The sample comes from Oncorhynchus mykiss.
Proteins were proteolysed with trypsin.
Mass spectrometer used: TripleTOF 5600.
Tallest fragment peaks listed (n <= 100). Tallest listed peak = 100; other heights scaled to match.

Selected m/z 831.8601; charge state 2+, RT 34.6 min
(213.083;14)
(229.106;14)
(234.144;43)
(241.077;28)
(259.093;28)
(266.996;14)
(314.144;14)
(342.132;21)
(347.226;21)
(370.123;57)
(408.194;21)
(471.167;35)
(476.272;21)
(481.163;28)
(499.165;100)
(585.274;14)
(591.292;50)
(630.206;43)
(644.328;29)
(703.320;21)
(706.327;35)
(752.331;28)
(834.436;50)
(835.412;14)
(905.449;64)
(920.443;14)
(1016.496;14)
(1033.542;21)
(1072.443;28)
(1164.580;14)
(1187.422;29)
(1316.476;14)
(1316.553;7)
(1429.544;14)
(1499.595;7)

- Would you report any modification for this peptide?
  Yes, record cyclisation to pyroglutamate on the N-terminus.

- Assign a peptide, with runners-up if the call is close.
  [Gln->pyro-Glu]-QEEEMQAKDDELSK [0.99]

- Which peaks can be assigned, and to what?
  b(4) 499.165 | y(8) 905.449 | b(3) 370.123 | y(5) 591.292 | y(7) 834.436 | b(5) 630.206 | y(2) 234.144 | a(4) 471.167 | y(6) 706.327 | b(2) 241.077 | internal-EE 259.093 | b(4)-H2O 481.163 | b(9) 1072.443 | a(3) 342.132 | y(3) 347.226 | y(4) 476.272 | y(12)-NH3 2+ 703.320 | y(9)-NH3 1016.496 | b(11) 1316.476 | b(13)-NH3 1499.595

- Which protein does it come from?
  Myosin-9 (LOC110486511, A0A8C7RA30), residues 872 to 885 (other genes whose proteins hold it: 3).

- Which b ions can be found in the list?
  b2, b3, b4, b5, b9 and b11.